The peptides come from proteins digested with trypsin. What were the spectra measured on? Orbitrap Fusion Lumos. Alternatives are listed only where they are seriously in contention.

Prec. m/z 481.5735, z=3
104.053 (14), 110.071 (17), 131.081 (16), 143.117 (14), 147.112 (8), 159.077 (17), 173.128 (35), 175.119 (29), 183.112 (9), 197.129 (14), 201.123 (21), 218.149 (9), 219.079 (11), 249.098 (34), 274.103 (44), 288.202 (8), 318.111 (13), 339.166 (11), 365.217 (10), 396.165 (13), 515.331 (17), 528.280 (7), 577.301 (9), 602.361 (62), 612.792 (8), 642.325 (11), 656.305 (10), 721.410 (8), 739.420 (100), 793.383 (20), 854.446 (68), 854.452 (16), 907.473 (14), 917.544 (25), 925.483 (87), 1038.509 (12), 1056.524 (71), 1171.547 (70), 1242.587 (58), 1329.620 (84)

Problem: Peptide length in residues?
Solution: The peptide has 13 residues.

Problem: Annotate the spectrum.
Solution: {"175.119": "y1", "288.202": "y2", "515.331": "y4", "602.361": "y5", "739.420": "y6", "854.446": "y7", "925.483": "y8", "1056.524": "y9", "1171.547": "y10", "1242.587": "y11", "1329.620": "y12", "201.123": "b2", "721.410": "y6-18", "907.473": "y8-18", "1038.509": "y9-18", "612.792": "y11-18^2+", "656.305": "y12-18^2+", "183.112": "b2-18", "173.128": "a2", "131.081": "int(SA-28)", "159.077": "int(SA)", "274.103": "int(SAD)", "318.111": "int(ADM)", "104.053": "immonium M", "110.071": "immonium H"}

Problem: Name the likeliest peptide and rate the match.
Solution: LSADMADHSNLIR
Conf.: 99%
Lower-ranked matches: none close

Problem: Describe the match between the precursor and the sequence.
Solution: Error in ppm: +0.2 (calculated m/z 481.5734).

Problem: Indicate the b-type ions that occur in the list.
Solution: b2.

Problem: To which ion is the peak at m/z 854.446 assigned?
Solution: The ion y7 accounts for m/z 854.446: the last 7 residues (DHSNLIR), charge 1+.